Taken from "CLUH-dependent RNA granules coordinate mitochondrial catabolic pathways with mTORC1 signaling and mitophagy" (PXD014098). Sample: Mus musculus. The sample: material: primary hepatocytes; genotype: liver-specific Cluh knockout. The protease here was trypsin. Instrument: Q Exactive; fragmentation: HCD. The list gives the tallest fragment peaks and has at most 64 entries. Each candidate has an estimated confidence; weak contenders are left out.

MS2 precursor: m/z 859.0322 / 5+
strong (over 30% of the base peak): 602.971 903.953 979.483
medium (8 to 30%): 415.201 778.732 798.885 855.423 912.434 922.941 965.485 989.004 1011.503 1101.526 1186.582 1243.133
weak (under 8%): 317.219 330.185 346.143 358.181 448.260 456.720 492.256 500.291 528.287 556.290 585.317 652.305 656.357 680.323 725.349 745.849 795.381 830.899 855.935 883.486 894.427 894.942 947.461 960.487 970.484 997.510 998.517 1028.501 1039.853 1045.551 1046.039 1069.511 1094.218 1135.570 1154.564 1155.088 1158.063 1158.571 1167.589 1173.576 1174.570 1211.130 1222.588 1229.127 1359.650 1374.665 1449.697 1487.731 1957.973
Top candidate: AFVTHGGANGVYEAIYHGIPM[Oxidation]IGIPLFGEQHDNIAHMVAK
Assignment confidence: very strong
Could also be: none
Modified residues: oxidation on M21
Elemental formula: C195H292N52O54S2
Theoretical neutral mass: 4290.1143 Da
Intensity explained: 84%
Bond coverage: 23 of 39
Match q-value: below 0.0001
Assigned peaks: 317.219 -> y3+; 448.260 -> y4+; 585.317 -> y5+; 656.357 -> y6+; 883.486 -> y8+; 998.517 -> y9+; 1135.570 -> y10+; 1449.697 -> y13+; 725.349 -> y13++; 798.885 -> y14++; 903.953 -> y16++; 602.971 -> y16+++; 960.487 -> y17++; 989.004 -> y18++; 1045.551 -> y19++; 1167.589 -> y21++; 778.732 -> y21+++; 1039.853 -> y28+++; 1094.218 -> y29+++; 556.290 -> b5+; 855.423 -> b9+; 912.434 -> b10+; 456.720 -> b10++; 1011.503 -> b11+; 1174.570 -> b12+; 652.305 -> b13++; 1487.731 -> b15+; 894.427 -> b17++; 922.941 -> b18++; 1957.973 -> b19+; 979.483 -> b19++; 1101.526 -> b21++; 1158.063 -> b22++; 1186.582 -> b23++; 1243.133 -> b24++; 894.942 -> y16-H2O++; 970.484 -> b19-H2O++; 358.181 -> internal IPM[Oxidation]; 415.201 -> internal GIPM[Oxidation]; 528.287 -> internal PM[Oxidation]IGI; 1158.571 -> b22++ iso1